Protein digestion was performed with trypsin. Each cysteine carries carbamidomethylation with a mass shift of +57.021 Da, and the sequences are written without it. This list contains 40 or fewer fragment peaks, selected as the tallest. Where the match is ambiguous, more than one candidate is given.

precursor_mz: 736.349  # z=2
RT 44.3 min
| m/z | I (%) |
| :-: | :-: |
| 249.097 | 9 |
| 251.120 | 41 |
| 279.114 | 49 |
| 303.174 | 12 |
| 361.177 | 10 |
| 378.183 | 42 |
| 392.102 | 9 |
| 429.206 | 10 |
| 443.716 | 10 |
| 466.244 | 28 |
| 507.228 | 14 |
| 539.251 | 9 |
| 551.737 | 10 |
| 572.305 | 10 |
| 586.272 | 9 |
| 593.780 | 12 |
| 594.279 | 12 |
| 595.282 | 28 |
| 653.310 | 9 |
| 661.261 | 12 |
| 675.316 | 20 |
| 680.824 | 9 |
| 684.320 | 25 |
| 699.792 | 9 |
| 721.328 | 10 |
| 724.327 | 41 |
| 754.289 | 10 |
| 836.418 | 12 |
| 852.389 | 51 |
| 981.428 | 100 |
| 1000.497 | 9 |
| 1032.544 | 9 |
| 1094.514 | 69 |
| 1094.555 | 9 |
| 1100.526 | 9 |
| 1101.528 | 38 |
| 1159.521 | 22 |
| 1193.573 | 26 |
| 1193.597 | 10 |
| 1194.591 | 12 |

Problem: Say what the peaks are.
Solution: {"303.17": "y2", "466.24": "y3", "595.28": "y4", "724.33": "y5", "852.39": "y6", "981.43": "y7", "1094.51": "y8", "1193.57": "y9", "279.11": "b2", "378.18": "b3", "539.25": "y8-NH3²⁺", "251.12": "a2"}

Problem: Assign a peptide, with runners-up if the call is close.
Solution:
* MFVLEQEEYQR	99%

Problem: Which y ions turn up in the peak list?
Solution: y2, y3, y4, y5, y6, y7, y8 and y9.